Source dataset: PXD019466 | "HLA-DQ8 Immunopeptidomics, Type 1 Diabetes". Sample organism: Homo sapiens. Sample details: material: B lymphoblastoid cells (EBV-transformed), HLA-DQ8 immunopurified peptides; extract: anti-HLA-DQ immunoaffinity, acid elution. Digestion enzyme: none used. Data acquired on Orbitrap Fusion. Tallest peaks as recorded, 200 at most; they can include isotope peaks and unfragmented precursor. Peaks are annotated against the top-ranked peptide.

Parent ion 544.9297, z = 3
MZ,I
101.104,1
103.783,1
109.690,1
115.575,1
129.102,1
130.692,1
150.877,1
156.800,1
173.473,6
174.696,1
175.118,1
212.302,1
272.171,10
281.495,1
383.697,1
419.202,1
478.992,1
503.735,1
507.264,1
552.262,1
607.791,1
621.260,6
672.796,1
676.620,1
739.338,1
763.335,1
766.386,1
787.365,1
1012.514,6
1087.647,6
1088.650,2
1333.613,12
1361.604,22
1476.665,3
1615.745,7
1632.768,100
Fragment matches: 175.12 y1 | 272.17 y2 | 1012.51 y9 | 607.79 y11^2 | 1476.67 y13 | 419.20 b3 | 621.26 b5 | 763.34 b7 | 552.26 b10^2 | 1361.60 b12 | 766.39 y6-NH3 | 383.70 y6-NH3^2 | 672.80 b12-NH3^2 | 1333.61 a12 | 1632.77 parent
Ranking:
  RFDSDAASPREEPR 90%
PTMs: none
Formula: C67H105N23O25
Calculated mass: 1631.7652 Da
Error: +1.3 ppm
Explained intensity: 84%
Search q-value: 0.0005
Organism: Homo sapiens
Measured neutral mass: 1631.767 Da
Residues the ladder does not order: F2-D3, S4-D5, S8-R10